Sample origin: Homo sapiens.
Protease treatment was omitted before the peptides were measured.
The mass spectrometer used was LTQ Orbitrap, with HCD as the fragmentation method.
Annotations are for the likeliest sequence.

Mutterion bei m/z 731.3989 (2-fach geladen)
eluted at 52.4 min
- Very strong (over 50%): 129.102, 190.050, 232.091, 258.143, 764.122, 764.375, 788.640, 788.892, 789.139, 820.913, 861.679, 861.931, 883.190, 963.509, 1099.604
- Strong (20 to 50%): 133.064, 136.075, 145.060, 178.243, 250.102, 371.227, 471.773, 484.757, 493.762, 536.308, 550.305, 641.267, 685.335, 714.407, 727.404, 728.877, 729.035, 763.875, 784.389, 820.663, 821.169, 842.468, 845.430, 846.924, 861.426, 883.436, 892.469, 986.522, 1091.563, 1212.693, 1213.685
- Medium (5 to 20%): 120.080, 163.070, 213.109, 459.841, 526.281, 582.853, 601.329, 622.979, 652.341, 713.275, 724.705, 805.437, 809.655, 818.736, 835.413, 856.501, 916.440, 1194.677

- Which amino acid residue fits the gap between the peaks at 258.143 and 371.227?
  The peaks are 113.084 apart, matching leucine or isoleucine (L/I) with residue mass 113.084.

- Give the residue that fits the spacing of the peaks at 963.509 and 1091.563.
  For a gap of 128.054, the match is glutamine (Q), with residue mass 128.059.

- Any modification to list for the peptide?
  Negative.

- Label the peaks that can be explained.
  145.060 b2+, 163.070 y2+, 232.091 y3-H2O+, 250.102 y3+, 258.143 b3+, 371.227 b4+, 484.757 b10-H2O++, 493.762 b10++, 550.305 b11++, 805.437 y8+, 892.469 y9+, 963.509 y10+, 986.522 b10+, 1091.563 y11+, 1099.604 b11+, 1194.677 b12-H2O+, 1212.693 b12+, 1213.685 b12+ iso1

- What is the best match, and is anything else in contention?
  SGLLQASKSNLISGS 0.99

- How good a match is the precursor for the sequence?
  A theoretical m/z of 731.3990 puts the error at -0.2 ppm.

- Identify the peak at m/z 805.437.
  For m/z 805.437, the assignment is y8+: the last 8 residues (KSNLISGS), charge 1+.

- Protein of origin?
  Prenylcysteine oxidase 1 (PCYOX1, Q9UHG3), residues 259 to 273.